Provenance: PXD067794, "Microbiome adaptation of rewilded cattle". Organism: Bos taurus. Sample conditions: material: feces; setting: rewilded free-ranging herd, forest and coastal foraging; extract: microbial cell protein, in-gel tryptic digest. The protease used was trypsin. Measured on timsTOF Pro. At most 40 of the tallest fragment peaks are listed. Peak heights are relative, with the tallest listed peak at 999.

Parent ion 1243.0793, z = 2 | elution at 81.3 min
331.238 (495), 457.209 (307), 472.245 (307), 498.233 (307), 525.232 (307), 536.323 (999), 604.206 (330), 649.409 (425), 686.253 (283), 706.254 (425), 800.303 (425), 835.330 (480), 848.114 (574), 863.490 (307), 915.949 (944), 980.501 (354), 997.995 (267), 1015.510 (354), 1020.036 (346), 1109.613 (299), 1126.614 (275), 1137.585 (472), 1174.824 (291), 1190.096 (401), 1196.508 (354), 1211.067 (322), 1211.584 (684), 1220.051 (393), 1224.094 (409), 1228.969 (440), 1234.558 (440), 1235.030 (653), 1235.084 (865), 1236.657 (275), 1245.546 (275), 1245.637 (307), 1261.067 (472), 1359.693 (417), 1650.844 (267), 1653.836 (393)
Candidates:
1. GM(ox)GQTETNPEADLFDDVITFIR [toss-up]
Observed mass: 2484.144 Da
Ions assigned: 536.323 = y4+, 649.409 = y5+, 835.330 = b8+, 997.995 = y17++, 1650.844 = y14+